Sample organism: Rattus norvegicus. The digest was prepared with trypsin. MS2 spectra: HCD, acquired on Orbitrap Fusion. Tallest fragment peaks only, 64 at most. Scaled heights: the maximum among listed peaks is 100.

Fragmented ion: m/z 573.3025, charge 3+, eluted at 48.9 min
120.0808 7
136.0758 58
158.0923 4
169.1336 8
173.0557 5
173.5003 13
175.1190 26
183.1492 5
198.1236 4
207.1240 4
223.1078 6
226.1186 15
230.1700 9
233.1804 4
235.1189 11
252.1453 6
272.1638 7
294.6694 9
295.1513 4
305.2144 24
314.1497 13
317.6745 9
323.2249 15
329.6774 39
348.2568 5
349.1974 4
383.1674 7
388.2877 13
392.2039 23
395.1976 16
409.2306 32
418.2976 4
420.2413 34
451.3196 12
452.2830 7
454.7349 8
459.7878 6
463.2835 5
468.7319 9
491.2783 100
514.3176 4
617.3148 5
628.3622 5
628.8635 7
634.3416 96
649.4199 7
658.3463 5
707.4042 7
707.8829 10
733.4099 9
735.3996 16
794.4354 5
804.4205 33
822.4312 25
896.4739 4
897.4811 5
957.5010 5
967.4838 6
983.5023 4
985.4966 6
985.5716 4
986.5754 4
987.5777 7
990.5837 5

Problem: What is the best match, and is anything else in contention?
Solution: (+304.21)-DAPFSYVPQPHR
How sure: very strong

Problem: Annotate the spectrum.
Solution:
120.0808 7 F immonium
136.0758 58 Y immonium
158.0923 4 y1-NH3
169.1336 8 n/a
173.0557 5 n/a
173.5003 13 n/a
175.1190 26 y1
183.1492 5 n/a
198.1236 4 internal-PQ-CO
207.1240 4 internal-PH-CO
223.1078 6 n/a
226.1186 15 internal-PQ
230.1700 9 n/a
233.1804 4 n/a
235.1189 11 internal-PH
252.1453 6 n/a
272.1638 7 n/a
294.6694 9 n/a
295.1513 4 y2-NH3
305.2144 24 whole tag
314.1497 13 n/a
317.6745 9 y5++
323.2249 15 n/a
329.6774 39 n/a
348.2568 5 n/a
349.1974 4 n/a
383.1674 7 n/a
388.2877 13 n/a
392.2039 23 y3-NH3
395.1976 16 n/a
409.2306 32 y3
418.2976 4 n/a
420.2413 34 b1
451.3196 12 n/a
452.2830 7 n/a
454.7349 8 n/a
459.7878 6 n/a
463.2835 5 a2
468.7319 9 n/a
491.2783 100 b2
514.3176 4 n/a
617.3148 5 y5-NH3
628.3622 5 n/a
628.8635 7 n/a
634.3416 96 y5
649.4199 7 n/a
658.3463 5 n/a
707.4042 7 a4
707.8829 10 n/a
733.4099 9 y6
735.3996 16 b4
794.4354 5 a5
804.4205 33 b5-H2O
822.4312 25 b5
896.4739 4 y7
897.4811 5 y7 isotope
957.5010 5 a6
967.4838 6 b6-H2O
983.5023 4 y8
985.4966 6 b6
985.5716 4 n/a
986.5754 4 n/a
987.5777 7 n/a
990.5837 5 n/a

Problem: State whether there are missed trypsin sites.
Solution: It has none.

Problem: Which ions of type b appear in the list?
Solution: b1, b2, b4, b5 and b6.

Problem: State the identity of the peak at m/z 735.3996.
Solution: Identity of m/z 735.3996: b4 - the first 4 residues (DAPF), charge 1+.

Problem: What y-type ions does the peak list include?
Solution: y1, y3, y5, y6, y7 and y8.